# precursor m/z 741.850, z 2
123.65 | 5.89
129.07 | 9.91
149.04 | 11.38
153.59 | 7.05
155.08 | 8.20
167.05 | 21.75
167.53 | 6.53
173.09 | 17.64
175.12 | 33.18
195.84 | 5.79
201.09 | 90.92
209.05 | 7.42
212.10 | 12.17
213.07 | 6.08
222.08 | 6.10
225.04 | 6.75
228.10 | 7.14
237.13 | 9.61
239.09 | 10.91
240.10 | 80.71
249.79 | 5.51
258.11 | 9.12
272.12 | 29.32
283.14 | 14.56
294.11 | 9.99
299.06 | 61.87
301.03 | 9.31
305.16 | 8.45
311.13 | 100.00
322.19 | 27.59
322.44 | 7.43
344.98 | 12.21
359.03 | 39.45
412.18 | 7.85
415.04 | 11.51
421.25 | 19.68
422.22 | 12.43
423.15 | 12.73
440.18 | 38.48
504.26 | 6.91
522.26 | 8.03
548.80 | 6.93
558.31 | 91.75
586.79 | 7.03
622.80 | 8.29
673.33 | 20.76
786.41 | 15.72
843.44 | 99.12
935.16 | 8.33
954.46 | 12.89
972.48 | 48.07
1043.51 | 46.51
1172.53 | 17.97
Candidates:
#1 [Gln->pyro-Glu]-QQAEAEGLDHVFR (very strong)
Chemical formula: C64H95N19O22; Intensity explained: 72%; Bond coverage: 10 of 12; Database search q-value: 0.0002; Taxon: Nitrospira moscoviensis; Precursor neutral mass: 1481.685 Da; Stretches of unproven order: Q1-Q2, G7-L8
Interpreted peaks:
ion	m/z
b3	311.13
y7	843.44
y4	558.31
int(AE)	201.09
b2	240.10
y8	972.48
y9	1043.51
b4	440.18
y1	175.12
int(AEA)	272.12
y2	322.19
y5	673.33
y3	421.25
int(AE-CO)	173.09
a3	283.14
y8-H2O	954.46
b4-NH3	423.15
y7(2+)	422.22
a2	212.10
b3-NH3	294.11
int(HV)	237.13
int(AEG)	258.11
y2-NH3	305.16
y9(2+)	522.26
y10(2+)	586.79
b2-H2O	222.08

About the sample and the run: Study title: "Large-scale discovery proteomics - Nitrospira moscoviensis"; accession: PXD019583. Species: Nitrospira moscoviensis. Conditions of this sample: run type: fraction series; strain: M-1; genome: NZ_CP011801.1; material: cells; medium: NOB mineral salts medium with nitrite; setting: membrane bioreactor, steady state; extract: soluble protein fraction, high pH reversed-phase fractionated; fraction: high pH fraction 2. The protease used was trypsin. Recorded on Q Exactive.